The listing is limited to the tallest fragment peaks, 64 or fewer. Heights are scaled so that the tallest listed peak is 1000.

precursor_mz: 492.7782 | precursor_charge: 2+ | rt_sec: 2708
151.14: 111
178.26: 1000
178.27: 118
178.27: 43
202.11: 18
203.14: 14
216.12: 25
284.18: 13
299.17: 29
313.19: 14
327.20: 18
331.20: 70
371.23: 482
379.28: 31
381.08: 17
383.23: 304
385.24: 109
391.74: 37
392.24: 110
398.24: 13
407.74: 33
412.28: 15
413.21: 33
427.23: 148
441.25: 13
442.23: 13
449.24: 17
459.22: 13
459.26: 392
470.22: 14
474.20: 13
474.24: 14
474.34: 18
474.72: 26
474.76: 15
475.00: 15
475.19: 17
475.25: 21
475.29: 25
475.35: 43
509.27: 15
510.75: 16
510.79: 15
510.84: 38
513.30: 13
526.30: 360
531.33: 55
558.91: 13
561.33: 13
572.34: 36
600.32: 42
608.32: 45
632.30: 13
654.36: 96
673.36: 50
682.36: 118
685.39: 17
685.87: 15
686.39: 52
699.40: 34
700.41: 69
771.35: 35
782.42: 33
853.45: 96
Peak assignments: y2 +AI at 203.14, y3 +Q at 331.20, y4 +Q at 459.26, y5 +I at 572.34, b4 at 413.21, b5 +I at 526.30, b6 +Q at 654.36, b7 +Q at 782.42, b8 +A at 853.45, y3-H2O at 313.19, y4-H2O at 441.25, y4-NH3 at 442.23, b5-NH3 at 509.27, int NAI at 299.17, int QNAI at 427.23
Hits: {"VQNAIQQAI": 0.98}
PTMs: none | Formula: C42H73N13O14 | Precursor error: +1.9 ppm | Bond coverage: 5 of 8 | From protein: PALM2-AKAP2 fusion protein (PALM2AKAP2, Q9Y2D5) | Position in protein: 805-813

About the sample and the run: Organism of origin: Homo sapiens. A protease was not used on the sample before the peptides were measured. Fragment spectra were generated by CID and measured on Orbitrap Fusion Lumos.